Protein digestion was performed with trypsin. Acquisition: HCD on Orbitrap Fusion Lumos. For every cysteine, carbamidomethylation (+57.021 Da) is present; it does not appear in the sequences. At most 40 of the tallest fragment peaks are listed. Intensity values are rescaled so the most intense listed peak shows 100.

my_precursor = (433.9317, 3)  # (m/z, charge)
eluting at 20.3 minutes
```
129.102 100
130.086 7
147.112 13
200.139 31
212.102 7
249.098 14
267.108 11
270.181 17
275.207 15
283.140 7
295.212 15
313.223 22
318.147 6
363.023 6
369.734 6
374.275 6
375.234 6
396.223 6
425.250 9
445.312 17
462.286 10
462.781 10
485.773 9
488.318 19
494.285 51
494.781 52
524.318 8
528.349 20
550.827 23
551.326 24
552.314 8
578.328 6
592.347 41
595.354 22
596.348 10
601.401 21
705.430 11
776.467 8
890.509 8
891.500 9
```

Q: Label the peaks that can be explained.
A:
147.112: y1 +K
275.207: y2 +K
374.275: y3 +V
445.312: y4 +A
592.347: y5 +M[Oxidation]
705.430: y6 +I
776.467: y7 +A
890.509: y8 +N
494.285: y9^2+ +P
550.827: y10^2+ +L
200.139: b2 +AK
313.223: b3 +L
524.318: b5 +PN
595.354: b6 +A
129.102: y1-H2O
130.086: y1-NH3
528.349: y5-CH4SO
462.286: y9-CH4SO^2+
485.773: y9-NH3^2+
295.212: b3-H2O
578.328: b6-NH3
212.102: int PN
283.140: int PNA
318.147: int M[Oxidation]AV
396.223: int LPNA
551.326: y10^2+ iso1

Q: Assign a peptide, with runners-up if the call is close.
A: AKLPNAIM[Oxidation]AVKK (99%)

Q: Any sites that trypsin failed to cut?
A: 2 in total, after K2 and K11.